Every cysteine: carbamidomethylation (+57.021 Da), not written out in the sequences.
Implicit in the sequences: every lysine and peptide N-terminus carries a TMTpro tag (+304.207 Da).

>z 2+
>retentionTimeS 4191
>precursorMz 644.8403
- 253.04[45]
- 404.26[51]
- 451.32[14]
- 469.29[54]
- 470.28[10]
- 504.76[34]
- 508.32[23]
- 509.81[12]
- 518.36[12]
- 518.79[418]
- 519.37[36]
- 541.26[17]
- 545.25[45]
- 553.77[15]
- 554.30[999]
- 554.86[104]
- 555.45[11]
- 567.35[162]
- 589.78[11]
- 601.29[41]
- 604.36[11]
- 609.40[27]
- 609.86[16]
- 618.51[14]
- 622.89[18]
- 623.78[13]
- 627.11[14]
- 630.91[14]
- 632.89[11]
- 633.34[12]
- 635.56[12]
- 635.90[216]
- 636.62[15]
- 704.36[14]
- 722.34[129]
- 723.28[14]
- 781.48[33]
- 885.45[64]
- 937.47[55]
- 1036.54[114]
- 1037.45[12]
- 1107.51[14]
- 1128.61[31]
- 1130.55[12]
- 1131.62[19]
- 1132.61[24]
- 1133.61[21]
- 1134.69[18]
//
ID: VYPGTDVAY
Reliability: near certain
Close rivals: none in contention
Precursor mass error: -0.9 ppm | From protein: Uncharacterized protein (KY5_6404c, A0A291QIL1) | Observed mass: 1287.666 Da | Peptide ends: one end was not made by the enzyme | Order taken from the database: P3-D6, A8-Y9
Assignments: 253.04 y2 | 404.26 b1 | 567.35 b2 | 635.90 p-H2O++ | 722.34 y7 | 723.28 y7 iso1 | 885.45 y8 | 937.47 b6 | 1036.54 b7 | 1037.45 b7 iso1

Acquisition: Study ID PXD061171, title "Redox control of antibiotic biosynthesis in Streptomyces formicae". Sample organism: Streptomyces formicae. Experimental condition: material: whole-cell biomass; medium: SFM agar; time: 5 days growth. Proteins were cut into peptides with trypsin. The fragmentation method was CID, and the measurements were made on Orbitrap Eclipse. Fragment tolerance: 0.5 m/z.